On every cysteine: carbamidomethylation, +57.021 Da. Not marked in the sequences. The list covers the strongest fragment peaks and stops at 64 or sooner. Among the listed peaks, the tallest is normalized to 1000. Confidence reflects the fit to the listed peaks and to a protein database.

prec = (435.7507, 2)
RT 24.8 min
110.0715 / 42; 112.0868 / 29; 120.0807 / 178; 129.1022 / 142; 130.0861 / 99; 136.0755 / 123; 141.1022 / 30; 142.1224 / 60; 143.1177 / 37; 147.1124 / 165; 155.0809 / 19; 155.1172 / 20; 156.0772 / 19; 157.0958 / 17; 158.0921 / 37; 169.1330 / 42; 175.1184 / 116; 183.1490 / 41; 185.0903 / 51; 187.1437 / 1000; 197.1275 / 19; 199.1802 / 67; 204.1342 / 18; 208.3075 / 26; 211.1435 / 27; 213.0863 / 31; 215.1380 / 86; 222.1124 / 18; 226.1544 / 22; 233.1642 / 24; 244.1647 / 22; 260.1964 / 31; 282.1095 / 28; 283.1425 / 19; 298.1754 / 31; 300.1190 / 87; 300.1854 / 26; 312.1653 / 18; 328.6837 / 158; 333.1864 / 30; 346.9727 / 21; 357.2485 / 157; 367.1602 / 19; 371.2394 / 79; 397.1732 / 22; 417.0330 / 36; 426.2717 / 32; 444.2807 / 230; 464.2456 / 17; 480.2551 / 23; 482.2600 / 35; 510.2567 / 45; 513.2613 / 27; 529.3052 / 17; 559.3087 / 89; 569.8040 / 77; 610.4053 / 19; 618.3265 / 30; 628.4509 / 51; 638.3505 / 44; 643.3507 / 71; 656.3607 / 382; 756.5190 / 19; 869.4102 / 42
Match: TIPDSPLK
Reliability: 98%
Competing matches: none
Molecular formula: C39H67N9O13 | Calculated mass: 869.4858 Da | Explained intensity: 65%
Matched peaks:
* 129.1022 = y1-H2O
* 130.0861 = y1-NH3
* 147.1124 = y1
* 157.0958 = internal SP-CO
* 183.1490 = internal IP-CO
* 185.0903 = internal SP
* 187.1437 = a2
* 197.1275 = b2-H2O
* 211.1435 = internal IP
* 213.0863 = internal PD
* 215.1380 = b2
* 260.1964 = y2
* 282.1095 = internal PDS-H2O
* 298.1754 = internal SPL
* 300.1190 = internal PDS
* 328.6837 = y6(2+)
* 357.2485 = y3
* 397.1732 = internal PDSP
* 426.2717 = y4-H2O
* 444.2807 = y4
* 510.2567 = internal PDSPL
* 559.3087 = y5
* 638.3505 = y6-H2O
* 656.3607 = y6

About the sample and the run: Protein cleavage by trypsin. The measurements used Q Exactive as the mass spectrometer and HCD for fragmentation.